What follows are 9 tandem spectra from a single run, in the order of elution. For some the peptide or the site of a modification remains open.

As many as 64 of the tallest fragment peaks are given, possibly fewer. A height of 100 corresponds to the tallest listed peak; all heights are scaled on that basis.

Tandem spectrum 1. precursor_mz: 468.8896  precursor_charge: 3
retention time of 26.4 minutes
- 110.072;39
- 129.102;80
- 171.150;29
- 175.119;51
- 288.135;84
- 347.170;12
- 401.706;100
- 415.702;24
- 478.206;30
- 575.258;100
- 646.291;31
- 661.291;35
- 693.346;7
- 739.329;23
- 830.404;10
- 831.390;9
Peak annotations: {"y1": 175.119, "y3": 347.170, "y4": 478.206, "y5": 575.258, "y5^2+": 288.135, "y11^2+": 646.291, "b6": 693.346, "b7": 830.404, "b7^2+": 415.702, "imm(H)": 110.072}
Peptide candidates:
#1 INDRHGHPMGDR: secure
Matched intensity: 58%; Source protein: diguanylate cyclase (PP_0563, Q88QD1)

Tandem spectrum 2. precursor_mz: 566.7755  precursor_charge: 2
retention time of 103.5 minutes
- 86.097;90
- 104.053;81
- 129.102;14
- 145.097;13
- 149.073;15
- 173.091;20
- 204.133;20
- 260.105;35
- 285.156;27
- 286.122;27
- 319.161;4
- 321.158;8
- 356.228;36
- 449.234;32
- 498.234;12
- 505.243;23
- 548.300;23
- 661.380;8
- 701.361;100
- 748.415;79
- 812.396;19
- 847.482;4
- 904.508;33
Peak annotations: {"y2": 204.133, "y3": 319.161, "y4": 505.243, "y6": 701.361, "b2": 173.091, "y1-H2O": 129.102, "y7-NH3": 812.396, "b3-H2O": 286.122, "a2": 145.097, "int(MQ)": 260.105, "int(PVWD)": 498.234, "imm(M)": 104.053}
Peptide candidates:
#1 ATMQPVWDGK: secure
Matched intensity: 51%; Source protein: Acetyltransferase component of pyruvate dehydrogenase complex (aceF, Q88QZ6)
Further peaks fit a co-eluting peptide: GGLGVSIVSTNK/2 at m/z 566.32, with b4 285.156, y4 449.234, y5 548.300, y7 748.415, y8 847.482, y9 904.508

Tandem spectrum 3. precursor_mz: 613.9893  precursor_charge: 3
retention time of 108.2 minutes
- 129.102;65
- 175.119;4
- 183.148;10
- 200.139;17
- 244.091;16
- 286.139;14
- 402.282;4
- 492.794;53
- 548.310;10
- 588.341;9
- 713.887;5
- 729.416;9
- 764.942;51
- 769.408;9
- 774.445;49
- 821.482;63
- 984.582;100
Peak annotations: {"y1": 175.119, "y3": 402.282, "y5": 588.341, "y7": 774.445, "y9": 984.582, "y9^2+": 492.794, "y13^2+": 713.887, "b3": 286.139, "y10-NH3^2+": 548.310, "y14-NH3^2+": 769.408, "int(NE)": 244.091}
Peptide candidates:
#1 DGLQNEAQPISVADKVR: probable
Matched intensity: 56%; Source protein: hydroxymethylglutaryl-CoA lyase (mvaB, Q88H25)

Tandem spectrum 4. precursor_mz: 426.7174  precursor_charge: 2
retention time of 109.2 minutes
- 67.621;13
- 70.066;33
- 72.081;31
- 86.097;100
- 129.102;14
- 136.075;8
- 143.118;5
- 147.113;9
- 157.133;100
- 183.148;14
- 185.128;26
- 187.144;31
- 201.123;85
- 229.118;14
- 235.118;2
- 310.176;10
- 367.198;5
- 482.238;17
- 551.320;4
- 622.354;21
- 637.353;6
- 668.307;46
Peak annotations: {"y1": 147.113, "y4": 482.238, "y6": 668.307, "b2": 185.128, "y1-H2O": 129.102, "a2": 157.133, "imm(L/I)": 86.097}
Peptide candidates:
#1 ALADMGFK: probable
Matched intensity: 52%; Source protein: N-succinylarginine dihydrolase (astB, Q88EI5)

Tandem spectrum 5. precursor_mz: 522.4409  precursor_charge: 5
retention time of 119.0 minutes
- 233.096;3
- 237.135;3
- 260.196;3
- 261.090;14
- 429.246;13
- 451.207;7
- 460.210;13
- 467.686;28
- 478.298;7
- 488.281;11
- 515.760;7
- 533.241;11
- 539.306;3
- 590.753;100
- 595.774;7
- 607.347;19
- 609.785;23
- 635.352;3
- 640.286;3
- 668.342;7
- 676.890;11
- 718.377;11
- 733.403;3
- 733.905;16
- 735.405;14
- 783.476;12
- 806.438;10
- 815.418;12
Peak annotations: {"y4": 539.306, "y5": 668.342, "y6": 815.418, "y8^2+": 515.760, "y9^2+": 595.774, "b2": 237.135, "b8^2+": 460.210, "b11^2+": 609.785, "b8-H2O^2+": 451.207}
Peptide candidates:
#1 VHNSGHWTIEGAEC[Carbamidomethyl]SQFENHLR: probable
Matched intensity: 22%; Source protein: N5-carboxyaminoimidazole ribonucleotide synthase (purK, Q88C48)

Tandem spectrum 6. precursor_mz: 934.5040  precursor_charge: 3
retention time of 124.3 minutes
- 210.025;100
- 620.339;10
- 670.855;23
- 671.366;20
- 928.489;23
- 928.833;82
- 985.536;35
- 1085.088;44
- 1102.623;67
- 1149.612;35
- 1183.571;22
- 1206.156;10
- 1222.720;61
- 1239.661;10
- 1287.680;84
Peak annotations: {"y10": 1102.623, "y11": 1239.661, "y11^2+": 620.339, "y12^2+": 670.855, "y20^2+": 1085.088, "y22^2+": 1206.156, "y23^2+": 1287.680, "p-H2O^3+": 928.489, "p-NH3^3+": 928.833}
Peptide candidates:
#1 KVYNQSLTATLIETHGEAKTEQIVK: probable
Matched intensity: 56%; Source protein: Iron(III) iron ABC transporter, periplasmic iron-binding protein (fbpA, Q88CI5)

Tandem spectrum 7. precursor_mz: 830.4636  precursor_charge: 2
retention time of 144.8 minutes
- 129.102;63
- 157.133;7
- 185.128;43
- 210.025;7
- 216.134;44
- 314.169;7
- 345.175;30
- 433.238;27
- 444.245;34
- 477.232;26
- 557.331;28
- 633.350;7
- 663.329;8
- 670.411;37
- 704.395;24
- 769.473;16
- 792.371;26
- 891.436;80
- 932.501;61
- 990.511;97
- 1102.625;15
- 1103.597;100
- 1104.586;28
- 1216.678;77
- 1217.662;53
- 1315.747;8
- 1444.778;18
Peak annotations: {"y4": 477.232, "y6": 663.329, "y7": 792.371, "y8": 891.436, "y9": 990.511, "y10": 1103.597, "y11": 1216.678, "y12": 1315.747, "y13": 1444.778, "b2": 216.134, "b3": 345.175, "b4": 444.245, "b5": 557.331, "b6": 670.411, "b7": 769.473, "y1-H2O": 129.102}
Peptide candidates:
#1 SKEVLLVVESVSNEK: secure
Matched intensity: 71%; Source protein: Transcription termination/antitermination protein NusA (nusA, Q88DV6)

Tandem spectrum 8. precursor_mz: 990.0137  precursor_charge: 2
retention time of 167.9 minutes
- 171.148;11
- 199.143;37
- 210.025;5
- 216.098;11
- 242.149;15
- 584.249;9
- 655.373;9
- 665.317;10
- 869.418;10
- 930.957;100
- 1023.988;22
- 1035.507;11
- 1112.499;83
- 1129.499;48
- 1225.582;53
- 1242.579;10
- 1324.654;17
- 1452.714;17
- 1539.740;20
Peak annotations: {"y6": 665.317, "y8": 869.418, "y11": 1112.499, "y12": 1225.582, "y13": 1324.654, "y15": 1452.714, "y16": 1539.740, "b2": 199.143, "b7": 655.373, "a2": 171.148, "int(QS)": 216.098, "int(IQ)": 242.149}
Peptide candidates:
#1 VVIQSGAVIGGEGFGFANEK: favoured
#2 VVIQSGAVLGGEGFGFANEK: outside chance
Mass alone cannot separate the I and L versions.

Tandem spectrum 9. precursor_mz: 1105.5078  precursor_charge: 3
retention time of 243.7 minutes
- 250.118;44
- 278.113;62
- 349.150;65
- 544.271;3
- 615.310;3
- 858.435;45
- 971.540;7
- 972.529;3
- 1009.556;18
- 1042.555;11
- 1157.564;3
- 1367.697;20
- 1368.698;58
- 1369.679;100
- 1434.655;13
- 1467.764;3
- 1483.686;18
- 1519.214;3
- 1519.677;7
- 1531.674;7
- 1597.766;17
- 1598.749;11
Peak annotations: {"y4": 544.271, "y5": 615.310, "y8": 858.435, "y10": 1042.555, "y11": 1157.564, "y13": 1369.679, "y14": 1483.686, "y15": 1597.766, "y28^2+": 1519.214, "b2": 278.113, "b3": 349.150, "b14": 1531.674, "a2": 250.118}
Peptide candidates:
#1 NYAVDFDGDGHINIWNNPDDAIGSVASYFK: probable
Matched intensity: 73%; Source protein: Membrane-bound lytic murein transglycosylase B (mltB, Q88DM0)

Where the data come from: The sample was obtained from Pseudomonas putida KT2440. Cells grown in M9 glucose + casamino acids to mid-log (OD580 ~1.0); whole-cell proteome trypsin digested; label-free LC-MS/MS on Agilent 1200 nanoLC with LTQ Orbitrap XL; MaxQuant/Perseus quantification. The peptides result from digestion with trypsin. Instrument for these spectra: LTQ Orbitrap XL.